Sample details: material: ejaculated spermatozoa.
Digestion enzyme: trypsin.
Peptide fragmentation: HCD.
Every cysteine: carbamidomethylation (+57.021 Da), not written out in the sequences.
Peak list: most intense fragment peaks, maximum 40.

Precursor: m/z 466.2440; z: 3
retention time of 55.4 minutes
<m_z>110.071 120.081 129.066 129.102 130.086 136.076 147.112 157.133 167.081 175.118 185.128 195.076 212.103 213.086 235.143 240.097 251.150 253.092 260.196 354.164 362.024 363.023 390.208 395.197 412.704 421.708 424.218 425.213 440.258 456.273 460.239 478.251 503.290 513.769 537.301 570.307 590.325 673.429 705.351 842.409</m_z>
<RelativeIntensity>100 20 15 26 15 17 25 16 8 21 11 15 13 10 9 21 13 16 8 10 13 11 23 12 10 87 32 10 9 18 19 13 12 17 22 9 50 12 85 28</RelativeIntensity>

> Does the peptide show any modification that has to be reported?
None.

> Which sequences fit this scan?
QELAIHDSLTNR
Assignment confidence: firm
Other possibilities: none

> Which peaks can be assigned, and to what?
175.118 is y1+, 390.208 is y3+, 503.290 is y4+, 590.325 is y5+, 705.351 is y6+, 842.409 is y7+, 421.708 is y7++, 478.251 is y8++, 513.769 is y9++, 570.307 is y10++, 412.704 is y7-H2O++, 240.097 is b2-H2O+, 354.164 is b3-NH3+, 424.218 is b4-H2O+, 537.301 is b5-H2O+, 395.197 is b7-H2O++, 460.239 is prec-H2O+++, 157.133 is internal LA-CO, 185.128 is internal LA, 251.150 is internal IH, 253.092 is internal HD, 110.071 is imm H